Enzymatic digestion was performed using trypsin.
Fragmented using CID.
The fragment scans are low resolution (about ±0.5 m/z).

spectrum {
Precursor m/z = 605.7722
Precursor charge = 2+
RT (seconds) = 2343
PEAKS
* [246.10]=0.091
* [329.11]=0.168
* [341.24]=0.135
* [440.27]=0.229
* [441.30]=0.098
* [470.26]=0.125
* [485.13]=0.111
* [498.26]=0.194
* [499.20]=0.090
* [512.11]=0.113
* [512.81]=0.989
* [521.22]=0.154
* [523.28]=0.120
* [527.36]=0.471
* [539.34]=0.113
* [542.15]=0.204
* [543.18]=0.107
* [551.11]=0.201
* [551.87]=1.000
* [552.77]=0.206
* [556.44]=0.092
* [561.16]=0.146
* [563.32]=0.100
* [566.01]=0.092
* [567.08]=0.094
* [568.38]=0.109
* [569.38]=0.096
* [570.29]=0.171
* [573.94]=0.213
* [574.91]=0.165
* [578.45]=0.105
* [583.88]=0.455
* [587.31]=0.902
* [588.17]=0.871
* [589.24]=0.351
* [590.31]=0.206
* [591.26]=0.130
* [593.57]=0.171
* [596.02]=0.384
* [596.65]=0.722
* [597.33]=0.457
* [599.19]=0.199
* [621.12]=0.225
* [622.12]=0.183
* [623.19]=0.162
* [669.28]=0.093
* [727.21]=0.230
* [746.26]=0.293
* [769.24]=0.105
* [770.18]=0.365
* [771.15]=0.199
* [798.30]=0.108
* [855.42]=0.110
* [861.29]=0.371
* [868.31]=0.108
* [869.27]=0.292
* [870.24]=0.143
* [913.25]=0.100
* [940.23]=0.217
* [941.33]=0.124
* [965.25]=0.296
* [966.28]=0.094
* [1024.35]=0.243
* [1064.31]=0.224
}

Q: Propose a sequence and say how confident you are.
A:
#1 GEYDFSHEVK, probability 99%

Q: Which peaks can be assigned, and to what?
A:
246.10 y2
512.11 y4
512.81 y8^2
596.65 parent-H2O^2
599.19 y5
746.26 y6
861.29 y7
965.25 b8
966.28 b8 isotope
1024.35 y8
1064.31 b9

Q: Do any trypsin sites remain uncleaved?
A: The peptide contains none.

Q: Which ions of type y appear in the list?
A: y2, y4, y5, y6, y7 and y8.